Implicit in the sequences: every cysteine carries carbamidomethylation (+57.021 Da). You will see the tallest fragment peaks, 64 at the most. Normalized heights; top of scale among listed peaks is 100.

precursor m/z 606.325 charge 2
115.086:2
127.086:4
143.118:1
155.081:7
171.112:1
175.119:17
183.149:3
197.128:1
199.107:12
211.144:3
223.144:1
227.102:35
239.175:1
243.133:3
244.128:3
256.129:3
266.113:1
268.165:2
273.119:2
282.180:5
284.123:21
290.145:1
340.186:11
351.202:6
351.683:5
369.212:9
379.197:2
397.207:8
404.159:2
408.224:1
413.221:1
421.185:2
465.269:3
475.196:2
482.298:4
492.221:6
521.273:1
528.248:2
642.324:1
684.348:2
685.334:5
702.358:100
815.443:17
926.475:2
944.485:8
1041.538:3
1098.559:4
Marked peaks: 175.119 = y1 +R; 290.145 = y2 +D; 421.185 = y3 +M; 492.221 = y4 +A; 702.358 = y6 +PL; 351.683 = y6^2; 815.443 = y7 +L; 408.224 = y7^2; 944.485 = y8 +E; 1041.538 = y9 +P; 521.273 = y9^2; 1098.559 = y10 +G; 171.112 = b2 +LG; 268.165 = b3 +P; 397.207 = b4 +E; 273.119 = y2-17; 404.159 = y3-17; 475.196 = y4-17; 684.348 = y6-18; 685.334 = y6-17; 926.475 = y8-18; 379.197 = b4-18; 143.118 = a2; 369.212 = a4; 127.086 = GP-28 internal; 155.081 = GP internal; 183.149 = LP-28 internal; 199.107 = PE-28 internal; 211.144 = LP internal; 227.102 = PE internal; 243.133 = EL internal; 266.113 = GPE-18 internal; 282.180 = PLA internal; 284.123 = GPE internal; 340.186 = PEL internal; 413.221 = PLAM internal; 528.248 = PLAMD internal
Best candidate: LGPELPLAMDR, very strong, 99%
Measured neutral mass: 1210.635 Da
Stretches of unproven order: P6-L7

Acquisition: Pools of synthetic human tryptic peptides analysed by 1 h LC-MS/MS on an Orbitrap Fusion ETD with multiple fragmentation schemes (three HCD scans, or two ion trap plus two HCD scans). Recorded for this sample: run type: standard. The method of fragmentation was HCD. No biological sample was used; the peptides were synthesised.